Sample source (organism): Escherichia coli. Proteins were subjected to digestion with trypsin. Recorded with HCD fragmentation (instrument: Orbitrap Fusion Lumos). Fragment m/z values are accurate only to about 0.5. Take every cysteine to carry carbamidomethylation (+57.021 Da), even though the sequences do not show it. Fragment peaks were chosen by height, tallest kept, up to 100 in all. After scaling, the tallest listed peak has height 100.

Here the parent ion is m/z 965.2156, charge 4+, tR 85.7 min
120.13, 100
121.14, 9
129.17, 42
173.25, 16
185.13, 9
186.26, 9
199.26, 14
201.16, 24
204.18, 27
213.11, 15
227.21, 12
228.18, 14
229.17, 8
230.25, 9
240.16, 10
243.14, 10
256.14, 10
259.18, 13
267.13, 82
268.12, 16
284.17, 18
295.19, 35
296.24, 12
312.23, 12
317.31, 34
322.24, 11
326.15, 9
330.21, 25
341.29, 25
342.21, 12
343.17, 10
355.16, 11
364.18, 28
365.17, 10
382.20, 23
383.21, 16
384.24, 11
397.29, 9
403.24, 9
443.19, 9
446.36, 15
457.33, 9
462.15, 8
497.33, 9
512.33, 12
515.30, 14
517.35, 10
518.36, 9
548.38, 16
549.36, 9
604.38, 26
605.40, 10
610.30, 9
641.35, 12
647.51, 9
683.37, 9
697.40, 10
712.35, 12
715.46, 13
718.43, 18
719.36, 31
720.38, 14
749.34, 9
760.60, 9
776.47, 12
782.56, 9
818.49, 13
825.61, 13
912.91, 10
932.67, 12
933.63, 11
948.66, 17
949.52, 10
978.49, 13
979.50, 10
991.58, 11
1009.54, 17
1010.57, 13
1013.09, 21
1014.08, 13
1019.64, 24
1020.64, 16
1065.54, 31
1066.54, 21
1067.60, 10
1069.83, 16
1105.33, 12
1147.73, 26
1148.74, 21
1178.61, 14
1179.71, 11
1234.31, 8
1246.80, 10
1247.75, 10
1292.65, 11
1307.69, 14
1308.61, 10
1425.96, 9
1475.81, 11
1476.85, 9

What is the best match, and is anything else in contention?
FFSIDGTKLPDAVEEAIEAEMEKEISCVDSAELGK
Confidence: 0.99
Also possible: none

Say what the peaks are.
{"120.13": "F immonium", "267.13": "a(2)", "129.17": "y(1)-18", "295.19": "b(2)", "317.31": "y(3)", "1065.54": "y(10)", "719.36": "y(7)", "364.18": "b(3)-18", "204.18": "y(2)", "1147.73": "b(21)^2", "604.38": "y(6)", "382.20": "b(3)", "1066.54": "y(10) M+1", "1013.09": "y(18)^2", "718.43": "y(13)^2", "1009.54": "b(9)", "948.66": "y(17)^2", "1069.83": "y(19)^2", "446.36": "y(4)", "1307.69": "y(12)", "1178.61": "y(11)", "720.38": "y(7) M+1", "818.49": "y(8)", "825.61": "b(15)^2", "1010.57": "b(9) M+1", "259.18": "y(5)^2", "978.49": "y(9)", "1105.33": "y(20)^2", "991.58": "b(9)-18", "1179.71": "y(11) M+1", "1292.65": "b(12)", "1308.61": "y(12) M+1", "605.40": "y(6) M+1", "979.50": "y(9) M+1", "365.17": "b(3)-18 M+1", "517.35": "y(5)", "610.30": "b(5)", "1234.31": "y(22)^2"}